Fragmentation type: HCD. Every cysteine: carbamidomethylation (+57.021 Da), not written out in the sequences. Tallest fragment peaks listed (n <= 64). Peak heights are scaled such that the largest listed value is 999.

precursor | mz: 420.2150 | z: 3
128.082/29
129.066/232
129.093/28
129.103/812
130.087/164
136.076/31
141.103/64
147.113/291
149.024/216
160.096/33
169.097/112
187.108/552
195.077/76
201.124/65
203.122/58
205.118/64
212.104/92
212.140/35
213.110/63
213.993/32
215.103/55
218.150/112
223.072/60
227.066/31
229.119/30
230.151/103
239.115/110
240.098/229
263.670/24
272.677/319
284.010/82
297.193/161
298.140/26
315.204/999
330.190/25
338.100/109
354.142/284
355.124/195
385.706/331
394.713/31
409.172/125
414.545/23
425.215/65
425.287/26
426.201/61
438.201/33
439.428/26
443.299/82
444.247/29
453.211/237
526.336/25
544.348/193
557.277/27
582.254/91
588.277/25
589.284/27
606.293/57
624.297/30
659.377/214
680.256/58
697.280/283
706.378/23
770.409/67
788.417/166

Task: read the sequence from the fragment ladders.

The precursor at m/z 420.2150, charge 3+, has a neutral mass of 1257.623 Da.

y series, reading in from the C-terminus, initial value water plus a proton (19.018):
y1 147.113: +128.095 = K
y2 218.150: +71.037 = A
y3 315.204: +97.054 = P
y4 443.299: +128.095 = K
y5 544.348: +101.049 = T
y6 659.377: +115.029 = D
y7 788.417: +129.040 = E
Going from the last y ion to the whole peptide (MH+): 470.21 = a gap that this step does not resolve

That gives <gap 470.21>EDTKPAK; these steps do not settle the rest.

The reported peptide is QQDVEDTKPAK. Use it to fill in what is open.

QQDV weighs 470.213, for the gap of 470.21.
Its calculated mass is 1257.620 Da, and the precursor gives 1257.623.

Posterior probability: 99%
Assigned peaks:
129.103  y1-H2O
130.087  y1-NH3
141.103  int. PA-CO
147.113  y1
169.097  int. PA
187.108  int. DV-CO
201.124  y2-NH3
212.140  int. TK-H2O
215.103  int. DV
218.150  y2
229.119  int. VE
230.151  int. TK
239.115  b2-H2O
240.098  b2-NH3
263.670  y5-H2O^2
272.677  y5^2
297.193  y3-H2O
315.204  y3
330.190  y6^2
354.142  b3-H2O
355.124  b3-NH3
385.706  y7-H2O^2
394.713  y7^2
425.287  y4-H2O
443.299  y4
444.247  y8^2
453.211  b4-H2O
526.336  y5-H2O
544.348  y5
557.277  y10-NH3^2
582.254  b5-H2O
659.377  y6
697.280  b6-H2O
770.409  y7-H2O
788.417  y7